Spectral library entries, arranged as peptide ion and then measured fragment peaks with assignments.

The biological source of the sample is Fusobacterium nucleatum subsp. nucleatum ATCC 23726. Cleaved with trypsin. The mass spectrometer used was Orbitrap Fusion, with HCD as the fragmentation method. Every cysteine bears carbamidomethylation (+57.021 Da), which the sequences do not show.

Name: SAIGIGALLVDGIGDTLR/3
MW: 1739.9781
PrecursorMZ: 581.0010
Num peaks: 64
143.118 23 IG-CO internal
147.113 6
157.097 10
159.076 13 b2
171.113 16 IG internal
173.128 6
173.450 14
175.108 16
175.119 23 y1
185.092 13
185.165 10 LV-CO internal
203.103 10
213.160 6 LV internal
215.103 10 VD internal
215.139 6 TL internal
227.139 7
228.134 10 GIG internal
240.134 7
242.150 17 AIG internal
258.145 5
270.181 10
271.177 11 y2-NH3
272.161 6 b3
274.104 5 GDT internal
275.208 9
288.204 6 y2
299.172 14 GIGA internal
310.213 8
311.171 9 b4-H2O
329.182 13 b4
355.235 8 AIGI internal
384.261 9
388.293 5
389.251 48 y3
412.256 13
420.209 7
424.187 6
439.230 8
457.240 7
481.277 7 b6-H2O
497.346 6
504.279 12 y4
525.340 7
533.294 6
542.331 9 a7
552.315 19 b7-H2O
561.300 100 y5
570.326 19 b7
665.398 10 b8-H2O
674.385 10 y6
682.430 8
683.413 12 b8
731.406 77 y7
745.446 8
811.474 11
828.425 7 y8-H2O
846.433 73 y8
924.557 6
927.492 7 y9-H2O
945.501 33 y9
1058.584 13 y10
1168.626 13
1267.693 6
1268.697 6
Posterior probability: 99%